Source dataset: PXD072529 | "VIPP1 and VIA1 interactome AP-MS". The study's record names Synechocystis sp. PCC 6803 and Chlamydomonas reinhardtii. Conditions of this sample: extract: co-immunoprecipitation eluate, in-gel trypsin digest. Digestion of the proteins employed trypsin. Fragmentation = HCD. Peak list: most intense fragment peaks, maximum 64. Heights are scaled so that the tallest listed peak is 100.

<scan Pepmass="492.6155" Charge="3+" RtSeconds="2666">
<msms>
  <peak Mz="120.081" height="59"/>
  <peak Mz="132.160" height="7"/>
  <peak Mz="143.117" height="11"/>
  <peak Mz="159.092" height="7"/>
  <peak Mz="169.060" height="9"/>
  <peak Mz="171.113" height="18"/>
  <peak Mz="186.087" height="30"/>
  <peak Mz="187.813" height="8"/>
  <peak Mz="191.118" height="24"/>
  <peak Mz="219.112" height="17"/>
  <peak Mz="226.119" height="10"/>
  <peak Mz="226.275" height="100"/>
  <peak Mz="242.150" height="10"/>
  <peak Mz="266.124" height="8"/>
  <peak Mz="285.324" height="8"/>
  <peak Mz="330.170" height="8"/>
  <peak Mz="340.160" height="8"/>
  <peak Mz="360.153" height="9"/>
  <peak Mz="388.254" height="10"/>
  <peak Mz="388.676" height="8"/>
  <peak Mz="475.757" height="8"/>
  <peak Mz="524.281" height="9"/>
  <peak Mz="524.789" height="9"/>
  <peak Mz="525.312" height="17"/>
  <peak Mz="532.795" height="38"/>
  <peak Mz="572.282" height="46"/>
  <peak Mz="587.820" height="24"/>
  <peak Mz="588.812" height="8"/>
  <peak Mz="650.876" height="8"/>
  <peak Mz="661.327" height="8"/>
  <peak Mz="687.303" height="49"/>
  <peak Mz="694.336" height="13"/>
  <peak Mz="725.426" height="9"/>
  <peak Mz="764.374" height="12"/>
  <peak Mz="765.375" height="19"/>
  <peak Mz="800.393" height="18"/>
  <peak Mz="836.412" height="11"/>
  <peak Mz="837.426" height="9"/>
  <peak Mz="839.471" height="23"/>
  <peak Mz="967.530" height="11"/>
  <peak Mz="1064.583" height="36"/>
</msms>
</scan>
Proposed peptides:
1) LGLQPQNTVHQLK | 0.99
Molecular formula: C65H110N20O19 | Error: -0.6 ppm | Share of listed intensity explained: 29% | Bonds covered: 7 of 12 | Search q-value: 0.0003 | Protein match: Uncharacterized protein (CHLRE_16g677000v5, A0A2K3CVB0) | Position in protein: 30-42 | Species: Chlamydomonas reinhardtii | Stretches of unproven order: L1-G2, L3-Q4, T8-V9, Q11-K13
Identified fragments:
532.80 → y9++
1064.58 → y9
587.82 → y10-H2O++
839.47 → y7
171.11 → b2
525.31 → y4
967.53 → y8
143.12 → a2
388.25 → y3
725.43 → y6
524.28 → y9-NH3++
340.16 → int. PQN
475.76 → y8-NH3++